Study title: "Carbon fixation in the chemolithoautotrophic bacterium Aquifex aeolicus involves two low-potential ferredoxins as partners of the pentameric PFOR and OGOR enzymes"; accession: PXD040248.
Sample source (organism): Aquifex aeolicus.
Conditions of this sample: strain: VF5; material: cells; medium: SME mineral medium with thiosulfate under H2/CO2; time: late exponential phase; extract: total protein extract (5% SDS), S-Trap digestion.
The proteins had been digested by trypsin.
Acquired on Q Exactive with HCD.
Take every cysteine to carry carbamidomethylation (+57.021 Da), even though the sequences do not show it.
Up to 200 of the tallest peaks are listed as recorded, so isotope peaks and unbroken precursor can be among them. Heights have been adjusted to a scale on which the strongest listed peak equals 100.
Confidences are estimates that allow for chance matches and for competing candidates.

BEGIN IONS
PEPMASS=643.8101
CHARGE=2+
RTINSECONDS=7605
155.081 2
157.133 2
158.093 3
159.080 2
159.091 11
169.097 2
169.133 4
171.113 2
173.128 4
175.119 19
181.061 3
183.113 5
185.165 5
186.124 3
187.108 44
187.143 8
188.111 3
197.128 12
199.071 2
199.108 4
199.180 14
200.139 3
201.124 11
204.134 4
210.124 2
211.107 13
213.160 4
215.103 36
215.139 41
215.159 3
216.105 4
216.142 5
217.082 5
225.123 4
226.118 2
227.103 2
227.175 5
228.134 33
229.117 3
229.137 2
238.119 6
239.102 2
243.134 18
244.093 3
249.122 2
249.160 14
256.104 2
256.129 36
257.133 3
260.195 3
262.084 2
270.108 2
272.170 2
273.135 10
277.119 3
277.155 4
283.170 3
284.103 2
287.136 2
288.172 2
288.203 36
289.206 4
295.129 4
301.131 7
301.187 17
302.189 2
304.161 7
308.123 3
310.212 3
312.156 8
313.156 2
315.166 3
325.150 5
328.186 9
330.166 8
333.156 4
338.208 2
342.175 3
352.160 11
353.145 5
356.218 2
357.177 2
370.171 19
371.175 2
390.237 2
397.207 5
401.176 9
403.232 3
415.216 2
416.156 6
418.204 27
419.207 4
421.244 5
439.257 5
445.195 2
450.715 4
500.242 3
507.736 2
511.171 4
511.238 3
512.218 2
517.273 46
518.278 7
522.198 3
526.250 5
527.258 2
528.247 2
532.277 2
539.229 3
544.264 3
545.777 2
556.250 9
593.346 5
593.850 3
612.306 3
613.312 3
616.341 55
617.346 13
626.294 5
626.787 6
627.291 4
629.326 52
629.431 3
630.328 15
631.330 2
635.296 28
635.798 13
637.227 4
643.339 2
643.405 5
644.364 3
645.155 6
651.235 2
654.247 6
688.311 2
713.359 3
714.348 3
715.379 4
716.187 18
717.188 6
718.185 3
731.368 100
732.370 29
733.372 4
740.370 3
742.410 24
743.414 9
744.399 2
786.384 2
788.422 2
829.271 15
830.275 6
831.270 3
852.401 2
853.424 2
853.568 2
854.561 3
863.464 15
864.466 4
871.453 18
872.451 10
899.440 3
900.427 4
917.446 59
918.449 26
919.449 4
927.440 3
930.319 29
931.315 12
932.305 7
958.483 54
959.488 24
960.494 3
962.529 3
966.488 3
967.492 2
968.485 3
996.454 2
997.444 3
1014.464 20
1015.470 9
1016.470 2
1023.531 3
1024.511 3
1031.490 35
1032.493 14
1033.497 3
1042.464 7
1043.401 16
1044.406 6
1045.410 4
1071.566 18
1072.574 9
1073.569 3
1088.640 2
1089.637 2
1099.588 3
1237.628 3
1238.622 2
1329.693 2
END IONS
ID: (+27.99)-NINWDVVNER
Reliability: 65%
Marked peaks:
158.09 y1-NH3+
159.09 W immonium
175.12 y1+
187.11 int(DV-CO)
188.11 int(DV-CO) isotope
215.10 int(DV)
216.11 int(DV) isotope
228.13 a2+
229.14 a2+ isotope
238.12 b2-H2O+
239.10 b2-NH3+
244.09 int(NE)
256.13 b2+
257.13 b2+ isotope
273.14 int(NW-CO)
287.14 y2-NH3+
301.13 int(NW)
304.16 y2+
342.18 a3+
352.16 b3-H2O+
353.15 b3-NH3+
370.17 b3+
371.18 b3+ isotope
401.18 y3-NH3+
416.16 int(NWD)
418.20 y3+
419.21 y3+ isotope
450.72 y7-NH3++
500.24 y4-NH3+
507.74 y8-NH3++
517.27 y4+
518.28 y4+ isotope
539.23 b4-NH3+
556.25 b4+
616.34 y5+
617.35 y5+ isotope
635.30 parent-NH3++
635.80 parent-NH3++ isotope
654.25 b5-NH3+
713.36 y6-H2O+
714.35 y6-NH3+
731.37 y6+
732.37 y6+ isotope
733.37 y6+ 2nd isotope
899.44 y7-H2O+
900.43 y7-NH3+
917.45 y7+
918.45 y7+ isotope
919.45 y7+ 2nd isotope
1014.46 y8-NH3+
1015.47 y8-NH3+ isotope
1016.47 y8-NH3+ 2nd isotope
1031.49 y8+
1032.49 y8+ isotope
1033.50 y8+ 2nd isotope